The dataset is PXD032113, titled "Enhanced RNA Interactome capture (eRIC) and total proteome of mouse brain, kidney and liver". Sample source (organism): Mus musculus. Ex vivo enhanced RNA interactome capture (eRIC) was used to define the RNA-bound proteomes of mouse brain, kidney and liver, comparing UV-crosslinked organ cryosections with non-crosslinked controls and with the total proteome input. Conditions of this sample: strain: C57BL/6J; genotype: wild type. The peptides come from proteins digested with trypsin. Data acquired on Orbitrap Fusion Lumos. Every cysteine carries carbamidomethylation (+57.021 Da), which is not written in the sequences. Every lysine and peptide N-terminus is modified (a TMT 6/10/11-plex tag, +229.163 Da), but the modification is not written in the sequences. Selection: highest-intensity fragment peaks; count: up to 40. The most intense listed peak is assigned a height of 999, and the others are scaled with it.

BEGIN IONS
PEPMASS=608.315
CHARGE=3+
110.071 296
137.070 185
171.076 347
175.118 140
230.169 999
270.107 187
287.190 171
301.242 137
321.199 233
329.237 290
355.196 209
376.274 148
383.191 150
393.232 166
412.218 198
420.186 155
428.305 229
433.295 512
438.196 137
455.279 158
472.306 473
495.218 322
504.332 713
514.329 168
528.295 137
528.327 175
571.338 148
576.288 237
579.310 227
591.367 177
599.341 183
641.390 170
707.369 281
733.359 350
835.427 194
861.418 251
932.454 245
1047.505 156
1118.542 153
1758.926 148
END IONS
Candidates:
1. YWQQM[Oxidation]EAHAGK (firm, 99%)
Mods: oxidation on M5; Theoretical neutral mass: 1821.9238 Da; Backbone bonds with an ion: 8 of 10; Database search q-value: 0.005; Protein's organism: Mus musculus; Order not fixed by the main ion series: M5-A7
Ion assignments: 376.27 is y1, 433.30 is y2, 504.33 is y3, 641.39 is y4, 321.20 is y4^2, 393.23 is b1, 579.31 is b2, 707.37 is b3, 835.43 is b4, 1047.51 is b6-64, 1118.54 is b7-64, 110.07 is imm. H, 230.17 is whole tag